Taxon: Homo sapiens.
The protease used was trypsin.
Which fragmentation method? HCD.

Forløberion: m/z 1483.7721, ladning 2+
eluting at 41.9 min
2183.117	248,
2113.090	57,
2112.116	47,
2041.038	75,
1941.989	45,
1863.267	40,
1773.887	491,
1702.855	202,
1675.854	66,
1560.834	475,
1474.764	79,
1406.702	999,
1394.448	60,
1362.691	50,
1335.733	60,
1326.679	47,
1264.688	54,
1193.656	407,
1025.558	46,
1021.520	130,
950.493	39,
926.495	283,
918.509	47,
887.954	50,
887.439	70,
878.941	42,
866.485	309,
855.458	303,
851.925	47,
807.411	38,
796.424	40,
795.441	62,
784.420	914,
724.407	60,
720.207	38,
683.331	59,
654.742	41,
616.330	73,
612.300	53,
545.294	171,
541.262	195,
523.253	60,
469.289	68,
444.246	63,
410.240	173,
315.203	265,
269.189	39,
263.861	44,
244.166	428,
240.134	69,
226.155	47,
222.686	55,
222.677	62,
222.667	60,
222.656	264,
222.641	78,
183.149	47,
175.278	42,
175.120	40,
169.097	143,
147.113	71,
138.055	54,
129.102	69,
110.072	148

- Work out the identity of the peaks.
  147.11	y1 +K
244.17	y2 +P
315.20	y3 +A
444.25	y4 +E
545.29	y5 +T
616.33	y6 +A
784.42	y8 +PA
855.46	y9 +A
926.50	y10 +A
1025.56	y11 +V
1193.66	y13 +PA
1264.69	y14 +A
1335.73	y15 +A
1560.83	y18 +GPA
1675.85	y19 +N(deam)
469.29	b4
724.41	b7 +PSA
795.44	b8 +A
866.49	b9 +A
1406.70	b14
1702.86	b18
851.93	b18^2
1773.89	b19 +A
887.44	b19^2
1941.99	b21 +PA
2041.04	b22 +V
2183.12	b24 +AA
1326.68	b29^2
129.10	y1-18
226.16	y2-18
807.41	b17-18^2
878.94	b19-17^2
1474.76	precursor-18^2
169.10	int. AP
240.13	int. AAP
410.24	int. PAVAA
541.26	int. PAATEA

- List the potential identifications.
  ALQRPSAAAPQAEN(deam)GPAAAPAVAAPAATEAPK (very strong)

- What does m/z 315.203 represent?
  m/z 315.203 represents y3, namely the last 3 residues (APK), charge 1+.

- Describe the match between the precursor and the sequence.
  The deviation from the calculated m/z of 1483.7702 is +1.3 ppm.

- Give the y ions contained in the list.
  y1, y2, y3, y4, y5, y6, y8, y9, y10, y11, y13, y14, y15, y18 and y19.

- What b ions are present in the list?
  b4, b7, b8, b9, b14, b18, b19, b21, b22, b24 and b29.